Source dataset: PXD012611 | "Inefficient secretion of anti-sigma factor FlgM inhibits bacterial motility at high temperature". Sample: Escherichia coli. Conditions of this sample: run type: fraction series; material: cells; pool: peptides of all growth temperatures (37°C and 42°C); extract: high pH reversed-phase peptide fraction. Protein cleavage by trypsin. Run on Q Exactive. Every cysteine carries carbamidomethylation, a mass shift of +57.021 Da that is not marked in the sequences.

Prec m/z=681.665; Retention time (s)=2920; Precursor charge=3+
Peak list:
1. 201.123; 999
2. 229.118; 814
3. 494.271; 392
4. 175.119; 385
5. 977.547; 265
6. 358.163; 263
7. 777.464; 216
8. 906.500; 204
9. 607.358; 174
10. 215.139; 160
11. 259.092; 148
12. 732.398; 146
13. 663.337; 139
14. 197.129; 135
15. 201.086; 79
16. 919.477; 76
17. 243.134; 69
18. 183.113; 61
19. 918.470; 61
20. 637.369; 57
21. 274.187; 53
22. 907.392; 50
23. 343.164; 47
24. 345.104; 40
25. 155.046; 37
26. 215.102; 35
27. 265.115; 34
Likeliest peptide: VEEINDDNHAEGLIGYVR
Confidence in the match: almost certain
PTMs: none; Share of listed intensity explained: 87%; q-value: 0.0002; From protein: Spermidine/putrescine import ATP-binding protein PotA (potA, P69876); Location: 301-318; Observed mass: 2041.973 Da
Fragment matches: 175.119 -> y1, 274.187 -> y2, 494.271 -> y4, 607.358 -> y5, 777.464 -> y7, 906.500 -> y8, 977.547 -> y9, 229.118 -> b2, 358.163 -> b3, 663.337 -> y12-H2O²⁺, 201.123 -> a2, 201.086 -> int(AE), 215.139 -> int(EI-CO), 243.134 -> int(EI), 259.092 -> int(EE), 343.164 -> int(IND), 345.104 -> int(NDD)